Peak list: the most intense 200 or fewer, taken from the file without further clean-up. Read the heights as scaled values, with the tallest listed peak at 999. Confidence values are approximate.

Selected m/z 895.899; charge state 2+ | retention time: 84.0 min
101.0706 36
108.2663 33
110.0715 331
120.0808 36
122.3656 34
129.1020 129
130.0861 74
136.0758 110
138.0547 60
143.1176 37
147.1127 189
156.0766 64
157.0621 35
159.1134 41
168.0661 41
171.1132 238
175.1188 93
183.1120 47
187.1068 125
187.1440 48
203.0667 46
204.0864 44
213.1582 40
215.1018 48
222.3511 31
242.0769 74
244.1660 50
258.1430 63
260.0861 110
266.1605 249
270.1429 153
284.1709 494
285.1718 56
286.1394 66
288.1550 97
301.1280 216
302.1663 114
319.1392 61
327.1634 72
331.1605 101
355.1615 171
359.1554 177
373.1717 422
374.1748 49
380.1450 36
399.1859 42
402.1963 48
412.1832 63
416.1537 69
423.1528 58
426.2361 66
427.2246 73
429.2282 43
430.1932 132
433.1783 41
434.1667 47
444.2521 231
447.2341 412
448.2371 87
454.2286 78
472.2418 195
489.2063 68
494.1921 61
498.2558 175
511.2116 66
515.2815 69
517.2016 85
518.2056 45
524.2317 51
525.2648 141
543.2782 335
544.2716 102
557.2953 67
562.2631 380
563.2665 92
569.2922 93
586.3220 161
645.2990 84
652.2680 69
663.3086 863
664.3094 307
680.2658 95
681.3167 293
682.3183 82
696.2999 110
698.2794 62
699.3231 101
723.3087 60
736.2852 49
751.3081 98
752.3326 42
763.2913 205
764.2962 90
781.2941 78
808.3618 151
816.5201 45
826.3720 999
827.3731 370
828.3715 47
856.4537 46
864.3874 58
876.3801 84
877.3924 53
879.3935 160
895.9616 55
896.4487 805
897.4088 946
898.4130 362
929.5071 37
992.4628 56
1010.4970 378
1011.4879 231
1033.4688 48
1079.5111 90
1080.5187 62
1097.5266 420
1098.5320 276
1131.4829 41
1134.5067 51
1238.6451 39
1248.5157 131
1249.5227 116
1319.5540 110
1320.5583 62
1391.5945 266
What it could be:
1. LGSDVAC(+47.98)SLAYTDYHK - 90%
PTMs: trioxidation on C7 | Intensity explained: 60% | Cleavages seen: 13 of 15 | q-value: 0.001 | Source protein: 2-hydroxyacyl-CoA lyase 2 (Ilvbl, Q8BU33) | Protein positions: 562-577 | Protein's organism: Mus musculus | Residues whose order the peaks leave open: L1-G2, L9-A10
Ions assigned:
| m/z | ion |
|---|---|
| 110.0715 | imm. H |
| 129.1020 | y1-H2O |
| 130.0861 | y1-NH3 |
| 136.0758 | imm. Y |
| 143.1176 | a2 |
| 147.1127 | y1 |
| 171.1132 | b2 |
| 187.1068 | internal-DV-CO |
| 203.0667 | internal-SD |
| 215.1018 | internal-DV |
| 242.0769 | internal-GSD-H2O |
| 258.1430 | b3 |
| 260.0861 | internal-GSD |
| 266.1605 | y2-H2O |
| 284.1709 | y2 |
| 285.1718 | y2 iso1 |
| 286.1394 | internal-DVA |
| 301.1280 | internal-YH |
| 355.1615 | b4-H2O |
| 359.1554 | internal-GSDV |
| 373.1717 | b4 |
| 374.1748 | b4 iso1 |
| 380.1450 | internal-YTD |
| 416.1537 | internal-DYH |
| 423.1528 | internal-AC(+47.98)SL |
| 447.2341 | y3 |
| 448.2371 | y3 iso1 |
| 454.2286 | b5-H2O |
| 472.2418 | b5 |
| 515.2815 | a6 |
| 517.2016 | internal-TDYH |
| 518.2056 | internal-TDYH iso1 |
| 525.2648 | b6-H2O |
| 543.2782 | b6 |
| 562.2631 | y4 |
| 563.2665 | y4 iso1 |
| 645.2990 | y5-H2O |
| 663.3086 | y5 |
| 664.3094 | y5 iso1 |
| 763.2913 | b8-H2O |
| 764.2962 | b8-H2O iso1 |
| 781.2941 | b8 |
| 808.3618 | y6-H2O |
| 826.3720 | y6 |
| 827.3731 | y6 iso1 |
| 828.3715 | y6 iso2 |
| 876.3801 | b9-H2O |
| 879.3935 | y7-H2O |
| 1010.4970 | y8 |
| 1079.5111 | y9-H2O |
| 1080.5187 | y9-H2O iso1 |
| 1097.5266 | y9 |
| 1098.5320 | y9 iso1 |
| 1248.5157 | y10 |
| 1249.5227 | y10 iso1 |
| 1319.5540 | y11 |
| 1320.5583 | y11 iso1 |

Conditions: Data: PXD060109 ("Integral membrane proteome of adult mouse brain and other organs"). The sample originates from Mus musculus. Sample conditions: genotype: wild type; material: intestine; extract: integral membrane fraction (carbonate-extracted); time: adult. The digest was prepared with trypsin.